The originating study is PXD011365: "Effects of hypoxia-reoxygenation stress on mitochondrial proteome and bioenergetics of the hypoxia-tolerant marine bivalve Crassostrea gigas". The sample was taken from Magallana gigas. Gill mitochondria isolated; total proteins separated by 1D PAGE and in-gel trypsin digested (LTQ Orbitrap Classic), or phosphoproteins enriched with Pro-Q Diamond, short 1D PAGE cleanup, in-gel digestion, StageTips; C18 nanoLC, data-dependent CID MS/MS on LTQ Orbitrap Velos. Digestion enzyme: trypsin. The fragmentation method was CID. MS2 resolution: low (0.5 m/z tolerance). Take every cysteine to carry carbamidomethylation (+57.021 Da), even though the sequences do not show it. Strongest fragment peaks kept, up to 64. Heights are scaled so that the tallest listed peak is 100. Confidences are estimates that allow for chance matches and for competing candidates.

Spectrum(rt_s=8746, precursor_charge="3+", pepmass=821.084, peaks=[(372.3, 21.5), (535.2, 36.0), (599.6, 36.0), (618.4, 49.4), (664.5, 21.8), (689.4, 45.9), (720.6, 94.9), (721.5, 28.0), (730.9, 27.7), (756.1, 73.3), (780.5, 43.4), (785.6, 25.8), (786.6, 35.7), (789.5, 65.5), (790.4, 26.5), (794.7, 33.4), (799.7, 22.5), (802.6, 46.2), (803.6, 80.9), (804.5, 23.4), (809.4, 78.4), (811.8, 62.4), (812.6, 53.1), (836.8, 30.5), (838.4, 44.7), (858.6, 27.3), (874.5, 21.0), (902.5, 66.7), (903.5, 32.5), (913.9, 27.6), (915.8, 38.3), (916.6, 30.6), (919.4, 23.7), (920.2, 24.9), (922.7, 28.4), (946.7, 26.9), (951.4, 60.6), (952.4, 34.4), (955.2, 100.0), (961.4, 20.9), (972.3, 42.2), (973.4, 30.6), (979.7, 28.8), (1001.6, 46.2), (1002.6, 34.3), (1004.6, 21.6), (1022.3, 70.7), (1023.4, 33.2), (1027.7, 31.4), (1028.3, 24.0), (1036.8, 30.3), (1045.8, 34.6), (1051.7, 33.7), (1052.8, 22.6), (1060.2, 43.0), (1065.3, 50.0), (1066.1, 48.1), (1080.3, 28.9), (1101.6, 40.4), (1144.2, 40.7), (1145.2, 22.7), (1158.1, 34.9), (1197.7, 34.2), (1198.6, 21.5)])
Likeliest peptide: (ac)-MESYADVIANQPVVIDNGSGVIK 99%
Explained intensity: 44% | Backbone bonds with an ion: 13 of 22 | Source protein: Alpha-centractin (CGI_10012333, K1Q811) | Protein positions: 1-23
Annotated peaks: 789.5 y8, 902.5 y9 +I, 1001.6 y10 +V, 1197.7 y12 +PV, 599.6 y12++, 720.6 y14++ +NQ, 756.1 y15++ +A, 812.6 y16++ +I, 919.4 y18++ +DV, 955.2 y19++ +A, 1036.8 y20++ +Y, 1080.3 y21++ +S, 838.4 b7, 951.4 b8 +I, 730.9 b13++, 780.5 b14++ +V, 1101.6 b21++, 1158.1 b22++ +I, 535.2 b4-H2O, 1004.6 b9-H2O, 790.4 y8 M+1, 903.5 y9 M+1, 952.4 b8 M+1, 1002.6 y10 M+1, 1198.6 y12 M+1